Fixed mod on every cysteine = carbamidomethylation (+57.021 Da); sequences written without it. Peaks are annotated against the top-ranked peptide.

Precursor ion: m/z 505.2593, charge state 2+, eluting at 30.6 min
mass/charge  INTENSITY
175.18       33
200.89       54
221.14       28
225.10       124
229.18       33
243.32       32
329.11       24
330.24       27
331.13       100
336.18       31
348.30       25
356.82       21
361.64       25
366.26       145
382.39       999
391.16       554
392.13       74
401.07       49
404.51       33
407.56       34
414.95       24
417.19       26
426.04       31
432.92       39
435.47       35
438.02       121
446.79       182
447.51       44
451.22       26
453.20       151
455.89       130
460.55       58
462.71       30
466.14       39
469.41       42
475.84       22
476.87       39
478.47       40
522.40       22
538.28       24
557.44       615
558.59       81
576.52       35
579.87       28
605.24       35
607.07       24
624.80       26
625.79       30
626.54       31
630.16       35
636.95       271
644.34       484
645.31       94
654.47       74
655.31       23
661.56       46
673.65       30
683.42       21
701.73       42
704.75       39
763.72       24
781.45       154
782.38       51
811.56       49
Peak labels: y1 = 175.18, y3 = 331.13, y5 = 557.44, y6 = 644.34, y7 = 781.45, y7^2+ = 391.16, y8^2+ = 455.89, b2 = 229.18, b3 = 366.26, b4 = 453.20, y7-H2O^2+ = 382.39, y8-H2O^2+ = 446.79, b3-H2O = 348.30, y5 13C = 558.59, y6 13C = 645.31, y7 13C = 782.38
Putative peptide: VEHSPEGVR
Probability: 99%
Error: +5.1 ppm
Intensity explained: 65%
Bonds covered: 6 of 8
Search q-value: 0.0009
Protein: Glycogen phosphorylase, brain form (PYGB, Q3B7M9)
Protein's organism: Bos taurus
Measured neutral mass: 1008.504 Da

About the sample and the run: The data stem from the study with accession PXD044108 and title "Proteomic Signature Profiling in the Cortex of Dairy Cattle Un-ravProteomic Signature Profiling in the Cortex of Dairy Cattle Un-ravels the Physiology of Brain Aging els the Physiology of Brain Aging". Species of origin: Bos taurus. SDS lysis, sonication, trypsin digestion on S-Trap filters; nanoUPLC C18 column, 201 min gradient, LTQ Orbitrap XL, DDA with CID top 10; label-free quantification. Proteolysis: trypsin. Fragmentation was carried out by CID. Fragments were measured at unit resolution, so match them within 0.5 m/z.